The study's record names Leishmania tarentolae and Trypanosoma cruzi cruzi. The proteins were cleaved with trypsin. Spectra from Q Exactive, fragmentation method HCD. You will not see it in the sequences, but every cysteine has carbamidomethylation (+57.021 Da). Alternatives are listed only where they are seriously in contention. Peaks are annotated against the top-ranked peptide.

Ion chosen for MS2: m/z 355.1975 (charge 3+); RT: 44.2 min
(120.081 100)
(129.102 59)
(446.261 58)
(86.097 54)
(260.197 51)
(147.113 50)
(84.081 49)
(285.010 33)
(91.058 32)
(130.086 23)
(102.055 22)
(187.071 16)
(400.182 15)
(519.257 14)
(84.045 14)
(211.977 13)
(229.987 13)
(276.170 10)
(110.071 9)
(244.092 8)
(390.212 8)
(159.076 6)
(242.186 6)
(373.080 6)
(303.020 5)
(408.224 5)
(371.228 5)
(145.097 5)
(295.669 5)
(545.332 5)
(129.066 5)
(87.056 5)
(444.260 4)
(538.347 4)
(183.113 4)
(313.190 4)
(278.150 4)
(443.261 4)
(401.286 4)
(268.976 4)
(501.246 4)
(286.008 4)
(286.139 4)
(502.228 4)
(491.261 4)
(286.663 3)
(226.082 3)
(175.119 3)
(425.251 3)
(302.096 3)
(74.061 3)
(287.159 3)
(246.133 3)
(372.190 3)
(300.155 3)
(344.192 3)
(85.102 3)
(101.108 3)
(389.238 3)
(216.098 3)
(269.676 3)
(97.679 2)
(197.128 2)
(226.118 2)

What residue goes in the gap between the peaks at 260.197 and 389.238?
The gap is 129.041, which matches glutamate (E), residue mass 129.043.

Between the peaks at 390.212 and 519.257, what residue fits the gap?
The gap is 129.045, which matches glutamate (E), residue mass 129.043.

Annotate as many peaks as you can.
y1++: 74.06
immonium E-H2O: 84.05
immonium K-NH3: 84.08
immonium L/I: 86.10
immonium N: 87.06
immonium K: 101.11
immonium E: 102.06
immonium F: 120.08
y1-H2O: 129.10
y1-NH3: 130.09
y1: 147.11
GE-CO internal: 159.08
GE internal: 187.07
NE-CO internal: 216.10
NE-H2O internal: 226.08
y2-H2O: 242.19
NE internal: 244.09
y2: 260.20
b2: 276.17
EVG internal: 286.14
GEI internal: 300.16
y3-H2O: 371.23
KNE internal: 372.19
y3: 389.24
b3: 390.21
NEVG internal: 400.18
y4: 446.26
a4: 491.26
b4-H2O: 501.25
b4-NH3: 502.23
b4: 519.26
y5: 545.33

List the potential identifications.
FKNEVGEIK (0.99)

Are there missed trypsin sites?
Count: 1. Location: after K2.

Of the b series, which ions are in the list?
b2, b3 and b4.

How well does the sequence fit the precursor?
Computed m/z 355.1976, giving -0.3 ppm error.

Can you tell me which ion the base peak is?
The identity of the m/z 120.081 peak is immonium F: the immonium ion of phenylalanine.